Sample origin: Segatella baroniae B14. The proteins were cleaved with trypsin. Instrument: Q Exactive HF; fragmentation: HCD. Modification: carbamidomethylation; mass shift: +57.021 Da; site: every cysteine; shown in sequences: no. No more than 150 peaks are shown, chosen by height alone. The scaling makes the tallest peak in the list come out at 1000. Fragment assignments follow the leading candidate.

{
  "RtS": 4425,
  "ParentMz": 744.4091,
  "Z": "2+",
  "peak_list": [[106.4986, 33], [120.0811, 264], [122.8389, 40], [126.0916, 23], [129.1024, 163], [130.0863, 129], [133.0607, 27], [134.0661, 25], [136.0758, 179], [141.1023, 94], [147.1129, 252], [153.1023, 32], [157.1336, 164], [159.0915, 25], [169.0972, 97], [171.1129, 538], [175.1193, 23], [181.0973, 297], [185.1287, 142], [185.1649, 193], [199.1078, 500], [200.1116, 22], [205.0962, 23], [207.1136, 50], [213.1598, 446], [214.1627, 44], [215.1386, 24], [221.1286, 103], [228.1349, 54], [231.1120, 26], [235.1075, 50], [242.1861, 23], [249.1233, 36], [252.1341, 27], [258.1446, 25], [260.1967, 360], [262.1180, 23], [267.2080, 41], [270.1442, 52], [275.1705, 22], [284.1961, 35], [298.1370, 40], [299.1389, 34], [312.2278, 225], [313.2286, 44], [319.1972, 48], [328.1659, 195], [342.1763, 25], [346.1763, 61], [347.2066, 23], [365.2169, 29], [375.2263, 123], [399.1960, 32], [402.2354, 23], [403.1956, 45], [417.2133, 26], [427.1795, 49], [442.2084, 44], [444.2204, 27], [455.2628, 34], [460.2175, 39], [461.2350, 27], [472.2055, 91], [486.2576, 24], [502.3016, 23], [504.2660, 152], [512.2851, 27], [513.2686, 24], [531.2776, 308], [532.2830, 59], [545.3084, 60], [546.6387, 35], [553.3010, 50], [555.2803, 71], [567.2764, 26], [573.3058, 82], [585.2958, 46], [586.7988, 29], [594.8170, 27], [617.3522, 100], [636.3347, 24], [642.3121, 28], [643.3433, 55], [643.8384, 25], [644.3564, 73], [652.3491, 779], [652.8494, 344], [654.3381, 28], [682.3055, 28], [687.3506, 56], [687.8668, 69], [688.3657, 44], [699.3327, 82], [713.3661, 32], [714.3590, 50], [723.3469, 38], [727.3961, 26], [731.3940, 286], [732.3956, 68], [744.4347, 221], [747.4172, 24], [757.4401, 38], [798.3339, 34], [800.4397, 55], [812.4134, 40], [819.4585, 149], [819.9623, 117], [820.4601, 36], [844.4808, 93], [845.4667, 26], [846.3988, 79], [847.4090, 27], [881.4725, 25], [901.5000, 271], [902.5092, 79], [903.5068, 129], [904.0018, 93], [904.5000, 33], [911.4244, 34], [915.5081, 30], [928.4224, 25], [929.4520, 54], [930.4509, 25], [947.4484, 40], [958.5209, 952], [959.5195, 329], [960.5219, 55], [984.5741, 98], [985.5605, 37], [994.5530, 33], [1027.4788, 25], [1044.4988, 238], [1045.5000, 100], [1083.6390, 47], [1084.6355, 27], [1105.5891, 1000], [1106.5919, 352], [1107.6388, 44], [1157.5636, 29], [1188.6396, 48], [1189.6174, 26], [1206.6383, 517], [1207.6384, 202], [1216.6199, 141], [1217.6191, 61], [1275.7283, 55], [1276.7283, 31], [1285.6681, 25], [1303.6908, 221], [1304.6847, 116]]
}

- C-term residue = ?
  It is lysine (K).

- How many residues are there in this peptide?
  A total of 14 residues.

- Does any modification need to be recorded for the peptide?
  The answer is no.

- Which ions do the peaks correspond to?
  147.1129 y1, 260.1967 y2, 375.2263 y3, 504.2660 y4, 617.3522 y5, 731.3940 y6, 844.4808 y7, 901.5000 y8, 958.5209 y9, 1105.5891 y10, 553.3010 y10^2, 1206.6383 y11, 1303.6908 y12, 652.3491 y12^2, 687.8668 y13^2, 185.1287 b2, 129.1024 y1-H2O, 130.0863 y1-NH3, 242.1861 y2-H2O, 486.2576 y4-H2O, 1189.6174 y11-NH3, 594.8170 y11-H2O^2, 643.3433 y12-H2O^2, 365.2169 b4-H2O, 512.2851 b5-H2O, 157.1336 a2, 141.1023 int(AP-CO), 169.0972 int(AP), 171.1129 int(GI), 181.0973 int(PT-H2O), 199.1078 int(PT), 205.0962 int(FG), 221.1286 int(TF-CO), 228.1349 int(IN), 231.1120 int(TF-H2O), 249.1233 int(TF), 252.1341 int(APT-H2O), 262.1180 int(FGG), 270.1442 int(APT), 328.1659 int(PTF-H2O), 342.1763 int(GGIN), 346.1763 int(PTF), 403.1956 int(PTFG), 417.2133 int(APTF), 460.2175 int(PTFGG), 472.2055 int(NLED), 573.3058 int(PTFGGI), 120.0811 F immonium, 200.1116 int(PT) iso1, 652.8494 y12^2 iso1, 688.3657 y13^2 iso1, 732.3956 y6 iso1, 902.5092 y8 iso1, 959.5195 y9 iso1, 960.5219 y9 iso2, 1106.5919 y10 iso1, 1207.6384 y11 iso1, 1304.6847 y12 iso1

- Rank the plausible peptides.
  IAPTFGGINLEDIK
Match probability: 99%

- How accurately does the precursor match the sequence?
  Error +0.3 ppm vs. calculated m/z 744.4088.

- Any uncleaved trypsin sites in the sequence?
  None.

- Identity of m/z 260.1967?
  m/z 260.1967 corresponds to y2, i.e. the last 2 residues (IK), charge 1+.

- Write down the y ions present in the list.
  y1, y2, y3, y4, y5, y6, y7, y8, y9, y10, y11, y12 and y13.